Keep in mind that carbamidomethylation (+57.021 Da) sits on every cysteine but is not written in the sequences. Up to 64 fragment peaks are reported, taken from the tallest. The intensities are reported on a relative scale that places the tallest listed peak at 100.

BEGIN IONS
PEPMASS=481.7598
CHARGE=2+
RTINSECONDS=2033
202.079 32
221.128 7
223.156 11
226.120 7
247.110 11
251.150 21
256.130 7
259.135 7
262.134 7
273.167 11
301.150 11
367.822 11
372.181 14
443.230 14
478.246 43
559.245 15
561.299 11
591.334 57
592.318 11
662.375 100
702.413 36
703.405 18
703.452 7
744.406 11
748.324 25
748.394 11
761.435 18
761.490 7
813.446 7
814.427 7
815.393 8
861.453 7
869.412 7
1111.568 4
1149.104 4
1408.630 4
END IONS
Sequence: SNVAIAMTR [0.99]
Modifications: none | Chemical formula: C39H71N13O13S | Precursor mass error: +3.7 ppm | Bond coverage: 4 of 8 | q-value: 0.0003 | Order not shown by the fragments: S1-N2, A6-R9
Assigned peaks: y4+ (478.246) | y5+ (591.334) | y6+ (662.375) | y7+ (761.435) | b2+ (202.079) | b3+ (301.150) | b4+ (372.181) | y2-NH3+ (259.135) | y7-NH3+ (744.406)

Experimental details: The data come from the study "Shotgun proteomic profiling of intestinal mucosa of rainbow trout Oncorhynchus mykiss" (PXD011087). The material is from Oncorhynchus mykiss. Sample conditions: material: posterior intestinal mucosa; treatment: Yersinia ruckeri biotype 1 (CSF007-82) bath exposure; time: 3 days post exposure; extract: FASP tryptic digest. Peptides were generated by digestion with trypsin. Instrument for these spectra: TripleTOF 5600.